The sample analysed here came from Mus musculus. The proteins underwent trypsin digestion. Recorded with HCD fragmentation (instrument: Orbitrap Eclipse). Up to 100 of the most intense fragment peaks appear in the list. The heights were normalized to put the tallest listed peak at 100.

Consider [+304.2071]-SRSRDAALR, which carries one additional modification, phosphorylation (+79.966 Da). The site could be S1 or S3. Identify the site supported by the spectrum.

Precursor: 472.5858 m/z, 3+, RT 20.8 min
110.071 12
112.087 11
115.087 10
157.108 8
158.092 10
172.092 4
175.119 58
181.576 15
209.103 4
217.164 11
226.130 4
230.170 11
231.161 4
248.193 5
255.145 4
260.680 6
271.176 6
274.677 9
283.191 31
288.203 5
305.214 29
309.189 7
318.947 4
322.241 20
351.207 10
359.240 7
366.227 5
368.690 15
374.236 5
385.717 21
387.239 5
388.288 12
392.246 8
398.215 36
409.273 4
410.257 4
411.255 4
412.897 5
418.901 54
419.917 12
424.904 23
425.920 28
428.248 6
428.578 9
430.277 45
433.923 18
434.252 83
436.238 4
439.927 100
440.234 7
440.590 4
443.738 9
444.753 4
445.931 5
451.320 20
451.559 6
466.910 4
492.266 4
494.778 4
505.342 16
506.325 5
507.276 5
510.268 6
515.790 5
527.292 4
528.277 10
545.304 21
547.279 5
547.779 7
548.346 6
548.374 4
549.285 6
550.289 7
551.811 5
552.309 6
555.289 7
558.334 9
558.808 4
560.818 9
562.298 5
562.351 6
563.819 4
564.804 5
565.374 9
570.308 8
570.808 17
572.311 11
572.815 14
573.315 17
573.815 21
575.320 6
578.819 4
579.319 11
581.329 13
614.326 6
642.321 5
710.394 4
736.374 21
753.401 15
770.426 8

When tested against b2^2 at 274.677, b1 at 392.246 and b2 at 548.346, the placement at S3 holds and the placement at S1 does not. Result: site S3, [+304.2071]-SRS[+79.9663]RDAALR.

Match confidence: very high, 99%
Annotated peaks: prec-H3PO4^3 (439.927), y1 (175.119), y4 (430.277), whole tag (305.214), y7-H3PO4^2 (385.717), y5 (545.304), Imm-R-NH3 (112.087), y1-NH3 (158.092), y6^2 (351.207), y5-NH3 (528.277), b2^2 (274.677), y7-H3PO4 (770.426), y1-H2O (157.108), b1 (392.246), b3-H3PO4^2 (309.189), y3 (359.240), b2 (548.346), y2-NH3 (271.176), b4-H3PO4^2 (387.239), y2 (288.203), b7-H3PO4^2 (515.790), b5-H3PO4^2 (444.753), y5-H2O (527.292), prec-NH3^3 (466.910)